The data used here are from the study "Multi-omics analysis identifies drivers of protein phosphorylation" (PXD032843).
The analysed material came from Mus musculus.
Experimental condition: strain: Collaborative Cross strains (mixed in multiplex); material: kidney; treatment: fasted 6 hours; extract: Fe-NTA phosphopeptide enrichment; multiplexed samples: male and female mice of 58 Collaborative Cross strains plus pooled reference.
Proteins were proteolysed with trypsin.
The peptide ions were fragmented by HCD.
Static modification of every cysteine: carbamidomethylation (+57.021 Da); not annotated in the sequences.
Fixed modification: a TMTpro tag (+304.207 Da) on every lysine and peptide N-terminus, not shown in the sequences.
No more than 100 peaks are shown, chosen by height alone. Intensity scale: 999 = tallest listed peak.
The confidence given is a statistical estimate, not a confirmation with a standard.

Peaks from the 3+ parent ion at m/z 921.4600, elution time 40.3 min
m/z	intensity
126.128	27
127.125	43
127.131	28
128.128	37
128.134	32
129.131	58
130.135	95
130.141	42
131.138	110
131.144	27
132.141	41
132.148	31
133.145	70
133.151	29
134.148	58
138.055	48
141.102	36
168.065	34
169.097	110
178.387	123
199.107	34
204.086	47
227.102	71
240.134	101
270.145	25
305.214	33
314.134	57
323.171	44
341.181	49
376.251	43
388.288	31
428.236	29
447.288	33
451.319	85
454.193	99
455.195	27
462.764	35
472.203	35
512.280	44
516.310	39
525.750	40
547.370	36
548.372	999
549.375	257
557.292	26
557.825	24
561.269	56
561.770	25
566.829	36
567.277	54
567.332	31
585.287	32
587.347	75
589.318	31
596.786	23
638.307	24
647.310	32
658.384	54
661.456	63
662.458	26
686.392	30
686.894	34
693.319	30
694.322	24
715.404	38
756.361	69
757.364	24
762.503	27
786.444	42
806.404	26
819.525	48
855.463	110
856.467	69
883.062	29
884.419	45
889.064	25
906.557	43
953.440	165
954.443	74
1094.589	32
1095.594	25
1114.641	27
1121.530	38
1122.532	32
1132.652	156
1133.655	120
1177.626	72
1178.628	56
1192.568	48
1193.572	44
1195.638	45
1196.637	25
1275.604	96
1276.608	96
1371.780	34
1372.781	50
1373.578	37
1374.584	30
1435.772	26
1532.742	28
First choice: AAS(+79.97)AAGAS(+79.97)PAATPAAPESGTIPK
Reliability: 0.99
PTMs: phosphorylation on S3 and phosphorylation on S8
Molecular formula: C101[13C]14H192N26[15N]4O43P2
Precursor error: -0.2 ppm
Bond coverage: 12 of 22
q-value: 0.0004
Identified fragments:
126.128: reporter
127.125: reporter
127.131: reporter
128.128: reporter
128.134: reporter
129.131: reporter
130.135: reporter
130.141: reporter
131.138: reporter
131.144: reporter
132.141: reporter
132.148: reporter
133.145: reporter
133.151: reporter
134.148: reporter
141.102: int PA-CO
169.097: int PA
199.107: int TP
227.102: int PE
240.134: int PAA
270.145: int ATP
305.214: cleaved tag
314.134: int PES
341.181: int PAAT
376.251: b1
447.288: b2
451.319: y1
472.203: int PESGT
516.310: b3-H3PO4
548.372: y2
549.375: y2 M+1
557.825: y8-H2O++
566.829: y8++
567.332: y8++ M+1
585.287: int PESGTI
587.347: b4-H3PO4
658.384: b5-H3PO4
661.456: y3
662.458: y3 M+1
686.392: y11++
686.894: y11++ M+1
715.404: b6-H3PO4
756.361: b5
757.364: b5 M+1
762.503: y4
786.444: b7-H3PO4
819.525: y5
884.419: b7
906.557: y6
953.440: b8-H3PO4
954.443: b8-H3PO4 M+1
1114.641: y8-H2O
1121.530: b10-H3PO4
1122.532: b10-H3PO4 M+1
1132.652: y8
1133.655: y8 M+1
1192.568: b11-H3PO4
1193.572: b11-H3PO4 M+1
1371.780: y11
1372.781: y11 M+1
1373.578: b12-H2O
1374.584: b12-H2O M+1
1532.742: b15-H3PO4